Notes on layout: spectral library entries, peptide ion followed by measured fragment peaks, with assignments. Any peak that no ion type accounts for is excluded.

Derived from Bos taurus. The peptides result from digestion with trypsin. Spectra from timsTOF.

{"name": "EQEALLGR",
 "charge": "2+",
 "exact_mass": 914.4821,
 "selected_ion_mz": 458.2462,
 "peakList": [[232.139,7.1,"y2"],[240.100,10.8,"b2-18"],[241.082,3.9,"b2-17"],[258.108,2.5,"b2"],[328.200,3.4,"y3-17"],[345.223,29.9,"y3"],[359.155,2.2,"a3"],[369.140,8.2,"b3-18"],[370.121,2.0,"b3-17"],[384.716,12.2,"y7-18^2"],[427.256,1.5,"internal EALL"],[440.171,6.2,"b4-18"],[442.229,2.2,"internal QEAL"],[529.343,85.6,"y5"],[553.262,1.4,"b5-18"],[640.380,10.0,"y6-18"],[658.383,100.0,"y6"],[768.428,1.3,"y7-18"],[769.419,14.0,"y7-17"],[786.441,10.7,"y7"]]}
Reliability: 99%

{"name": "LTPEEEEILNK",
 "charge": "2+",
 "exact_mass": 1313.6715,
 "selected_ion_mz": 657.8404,
 "peakList": [[356.143,1.9,"internal PEE"],[485.181,1.2,"internal PEEE"],[487.318,2.0,"y4"],[614.224,8.6,"internal PEEEE"],[616.360,2.9,"y5"],[649.333,2.2,"p-17^2"],[699.314,3.2,"b6"],[727.308,9.0,"internal PEEEEI"],[745.406,7.0,"y6"],[874.448,11.7,"y7"],[1003.487,9.7,"y8"],[1082.526,5.1,"y9-18"],[1100.539,100.0,"y9"],[1201.589,5.9,"y10"]]}
Reliability: 99%